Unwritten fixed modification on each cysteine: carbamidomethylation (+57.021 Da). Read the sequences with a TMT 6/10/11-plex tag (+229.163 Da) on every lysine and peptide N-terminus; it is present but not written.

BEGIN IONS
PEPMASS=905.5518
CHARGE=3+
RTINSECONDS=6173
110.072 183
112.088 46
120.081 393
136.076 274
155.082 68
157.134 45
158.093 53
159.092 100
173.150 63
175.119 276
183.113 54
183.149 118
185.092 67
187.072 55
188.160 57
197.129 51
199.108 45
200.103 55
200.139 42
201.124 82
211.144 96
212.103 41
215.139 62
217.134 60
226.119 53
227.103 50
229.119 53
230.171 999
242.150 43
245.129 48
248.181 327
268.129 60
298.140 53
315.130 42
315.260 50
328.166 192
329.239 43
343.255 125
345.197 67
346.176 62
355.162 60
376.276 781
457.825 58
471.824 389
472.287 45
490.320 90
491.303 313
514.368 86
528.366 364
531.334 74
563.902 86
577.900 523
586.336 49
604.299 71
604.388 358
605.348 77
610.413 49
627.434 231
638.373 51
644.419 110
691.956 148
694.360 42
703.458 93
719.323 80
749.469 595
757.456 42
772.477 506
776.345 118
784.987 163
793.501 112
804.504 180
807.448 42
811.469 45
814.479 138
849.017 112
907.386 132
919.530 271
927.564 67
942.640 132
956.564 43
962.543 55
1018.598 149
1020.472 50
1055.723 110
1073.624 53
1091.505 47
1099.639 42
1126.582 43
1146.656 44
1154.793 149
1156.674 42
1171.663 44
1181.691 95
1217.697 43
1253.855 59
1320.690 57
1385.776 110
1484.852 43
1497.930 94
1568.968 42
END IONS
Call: LKLEIVVEDAQVDTVIDK (0.90)
Formula: C114[13C]12H215N24[15N]3O37; Calculated mass: 2713.6086 Da; Mass error: +9.2 ppm; Matched intensity: 53%; Observed mass: 2713.634 Da; Order not shown by the fragments: K2-E4
Marked peaks: 230.171 tag ion, 376.276 y1, 749.469 b9 2+, 577.900 b6 2+, 471.824 b4 2+, 528.366 b5 2+, 604.388 y3, 491.303 y2, 919.530 y6, 627.434 b7 2+, 804.504 y5, 784.987 b10 2+, 1018.598 y7, 1154.793 b6, 691.956 b8 2+, 942.640 b4, 343.255 b1, 849.017 b11 2+, 1055.723 b5, 1497.930 b9, 703.458 y4, 201.124 internal-TV, 1253.855 b7, 187.072 internal-DA, 200.103 internal-AQ, 183.113 internal-TV-H2O, 229.119 internal-VE, 315.260 a1, 1146.656 y8, 1217.697 y9, 1568.968 b10, 315.130 internal-DAQ
Apparently also in the isolation window: SITLQPFTLVGATTQIGALTSPLR (3+), giving 175.119 y1, 472.287 y4, 531.334 b3, 644.419 b4, 757.456 y7, 772.477 b5, 814.479 y8, 927.564 y9, 1156.674 y11, 1385.776 y14, 1484.852 y15

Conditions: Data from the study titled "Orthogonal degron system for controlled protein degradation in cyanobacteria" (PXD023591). Biological source: Synechococcus elongatus PCC 7942 = FACHB-805. The sample: strain: PCC 7942; method: TMT labelling, nanoLC-MS/MS Q Exactive HF-X, HCD DDA; mixed conditions: uninduced, 2 h induced, 4 h induced degron system (3 replicates each). Enzymatic digestion was performed using trypsin.